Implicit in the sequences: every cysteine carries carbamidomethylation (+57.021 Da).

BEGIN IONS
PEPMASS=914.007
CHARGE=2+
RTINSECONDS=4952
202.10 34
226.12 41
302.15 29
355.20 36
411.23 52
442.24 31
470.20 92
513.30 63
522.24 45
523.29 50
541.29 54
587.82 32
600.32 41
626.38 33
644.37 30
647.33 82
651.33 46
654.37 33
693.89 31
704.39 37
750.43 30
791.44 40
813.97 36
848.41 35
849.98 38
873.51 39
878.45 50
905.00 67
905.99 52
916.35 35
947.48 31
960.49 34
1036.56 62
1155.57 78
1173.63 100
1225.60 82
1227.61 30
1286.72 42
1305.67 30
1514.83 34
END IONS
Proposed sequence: EAIGAVIHYLLQVGSEK (0.99)
Theoretical neutral mass: 1825.9938 Da
Matched intensity: 35%
Bond coverage: 8 of 16
Protein: Neurochondrin (NCDN, Q9UBB6)
Organism: Homo sapiens
Measured neutral mass: 1825.999 Da
Residues the ladder does not order: E1-A2, I3-A5, Q12-V13, G14-K17
Labelled peaks: b5 at 442.24 | b6-18 at 523.29 | b6 at 541.29 | y6 at 647.33 | b13^2+ at 704.39 | b8 at 791.44 | y15^2+ at 813.97 | y8 at 873.51 | prec-18^2+ at 905.00 | y9 at 1036.56 | y10 at 1173.63 | y11 at 1286.72

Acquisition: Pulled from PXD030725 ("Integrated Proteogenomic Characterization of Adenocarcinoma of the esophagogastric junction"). The sample material stems from Homo sapiens. Conditions of this sample: material: esophagogastric junction tissue. The enzyme used for digestion was trypsin. Spectra from autoflex.